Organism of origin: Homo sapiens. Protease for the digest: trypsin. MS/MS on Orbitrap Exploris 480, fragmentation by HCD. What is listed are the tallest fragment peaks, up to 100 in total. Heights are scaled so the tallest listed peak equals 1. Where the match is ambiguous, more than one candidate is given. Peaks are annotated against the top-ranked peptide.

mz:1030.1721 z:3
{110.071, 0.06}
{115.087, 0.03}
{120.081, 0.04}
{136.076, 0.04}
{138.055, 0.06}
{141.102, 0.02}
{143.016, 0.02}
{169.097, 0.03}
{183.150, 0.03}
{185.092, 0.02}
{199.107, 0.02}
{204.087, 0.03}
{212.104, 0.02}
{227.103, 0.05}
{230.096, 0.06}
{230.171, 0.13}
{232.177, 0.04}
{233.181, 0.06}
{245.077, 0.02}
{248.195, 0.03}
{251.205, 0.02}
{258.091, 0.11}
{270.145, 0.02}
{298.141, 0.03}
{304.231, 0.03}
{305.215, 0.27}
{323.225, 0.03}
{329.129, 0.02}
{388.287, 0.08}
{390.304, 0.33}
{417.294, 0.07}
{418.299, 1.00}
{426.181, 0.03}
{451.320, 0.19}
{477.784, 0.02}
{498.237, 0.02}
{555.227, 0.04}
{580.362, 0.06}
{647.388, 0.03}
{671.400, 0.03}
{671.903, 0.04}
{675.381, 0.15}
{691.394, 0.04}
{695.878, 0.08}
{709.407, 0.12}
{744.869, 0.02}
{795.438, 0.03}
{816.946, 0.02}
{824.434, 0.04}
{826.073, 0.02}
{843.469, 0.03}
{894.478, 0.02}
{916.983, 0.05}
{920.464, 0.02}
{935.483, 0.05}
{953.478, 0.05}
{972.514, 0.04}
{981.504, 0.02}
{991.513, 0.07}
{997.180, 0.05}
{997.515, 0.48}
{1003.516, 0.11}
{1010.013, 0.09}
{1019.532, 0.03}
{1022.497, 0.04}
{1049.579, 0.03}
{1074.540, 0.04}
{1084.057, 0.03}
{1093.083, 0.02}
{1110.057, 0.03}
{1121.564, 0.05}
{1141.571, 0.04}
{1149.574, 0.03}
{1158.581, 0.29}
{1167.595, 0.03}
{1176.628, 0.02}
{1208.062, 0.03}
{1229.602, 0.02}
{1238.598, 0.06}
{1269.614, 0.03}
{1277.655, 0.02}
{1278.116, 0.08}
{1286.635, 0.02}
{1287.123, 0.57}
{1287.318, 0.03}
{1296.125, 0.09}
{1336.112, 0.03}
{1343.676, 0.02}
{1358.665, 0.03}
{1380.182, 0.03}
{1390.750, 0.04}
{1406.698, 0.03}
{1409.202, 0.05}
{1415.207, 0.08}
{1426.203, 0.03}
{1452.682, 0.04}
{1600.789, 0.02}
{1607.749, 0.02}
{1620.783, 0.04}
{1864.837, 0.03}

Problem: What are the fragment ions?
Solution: 451.320 y1 +K(+304.21), 580.362 y2 +E, 709.407 y3 +E, 824.434 y4 +D, 953.478 y5 +E, 744.869 y9++, 1336.112 y20++, 418.299 b1 +(+304.21)-L, 675.381 b3 +PC(+57.02), 843.469 b5 +PA, 972.514 b6 +E, 1158.581 b8 +GE, 1358.665 b10 +AE, 1600.789 b12 +LE, 935.483 b14++ +LR, 691.394 y3-H2O, 1022.497 y6-H3PO4, 1121.564 y7-H3PO4, 1277.655 y8-H3PO4, 1390.750 y9-H3PO4, 695.878 y9-H3PO4++, 816.946 y11-H3PO4++, 916.983 y13-H3PO4++, 981.504 y14-H3PO4++, 1010.013 y15-H3PO4++, 1074.540 y16-H3PO4++, 1110.057 y17-H3PO4++, 1238.598 y19-H3PO4++, 1287.123 y20-H3PO4++, 1019.532 b16-H3PO4++, 1084.057 b17-H3PO4++, 1141.571 b18-H3PO4++, 390.304 a1, 647.388 a3, 997.515 precursor-H3PO4+++, 141.102 int PA-CO, 169.097 int PA, 230.096 int PC(+57.02)-CO, 245.077 int ED, 258.091 int PC(+57.02), 298.141 int PAE, 329.129 int C(+57.02)PA, 426.181 int PC(+57.02)PA, 555.227 int PC(+57.02)PAE, 305.215 whole tag

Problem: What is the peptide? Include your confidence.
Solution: (+304.21)-LPC(+57.02)PAEGEAELELRVS(+79.97)EDEEK(+304.21)
Confidence: very high
Next best: none

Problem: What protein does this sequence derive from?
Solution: [F-actin]-monooxygenase MICAL3 (MICAL3, Q7RTP6), residues 1119 to 1139.

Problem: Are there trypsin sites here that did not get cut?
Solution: It contains 1, located after R14.

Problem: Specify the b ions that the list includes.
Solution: b1, b3, b5, b6, b8, b10, b12 and b14.